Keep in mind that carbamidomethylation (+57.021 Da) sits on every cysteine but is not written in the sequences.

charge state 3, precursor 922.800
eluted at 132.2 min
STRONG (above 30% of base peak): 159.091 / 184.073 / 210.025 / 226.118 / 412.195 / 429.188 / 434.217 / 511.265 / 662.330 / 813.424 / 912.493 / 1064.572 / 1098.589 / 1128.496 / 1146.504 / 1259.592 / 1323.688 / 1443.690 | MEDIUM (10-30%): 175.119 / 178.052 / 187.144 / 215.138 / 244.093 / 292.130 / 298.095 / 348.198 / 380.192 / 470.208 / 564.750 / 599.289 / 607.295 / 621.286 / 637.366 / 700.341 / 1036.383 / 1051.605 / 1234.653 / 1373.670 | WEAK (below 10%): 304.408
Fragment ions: internal PQ = 226.118, y3 = 429.188, y11 = 1323.688, y7 = 813.424, b14 = 1443.690, b11 = 1146.504, b12 = 1259.592, y9 = 1098.589, y8 = 912.493, internal PQWV = 511.265, b11-H2O = 1128.496, internal PQW = 412.195, imm W = 159.091, y6 = 700.341, internal TL-CO = 187.144, internal HC = 298.095, b12-H2O++ = 621.286, y5 = 599.289, b11-H2O++ = 564.750, y2 = 292.130, b6-NH3 = 607.295, internal TL = 215.138
Suggested sequence: TNTGIHFCGGTLIAPQWVLTAVHCL
Reliability: 0.90
Other candidates: -
Modifications: only the fixed ones; Matched intensity: 67%; From protein: Plasminogen (LOC106571394, A0A1S3MAB2); Residues: 595-619; Peptide ends: one end was not made by the enzyme; Stretches of unproven order: T1-T11, I13-A14, P15-Q16, A21-V22, C24-L25

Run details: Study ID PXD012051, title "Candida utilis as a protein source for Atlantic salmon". In terms of species, the sample is from Salmo salar. Sample details: material: blood plasma. Protease used: trypsin. Tandem mass spectra were obtained on Q Exactive.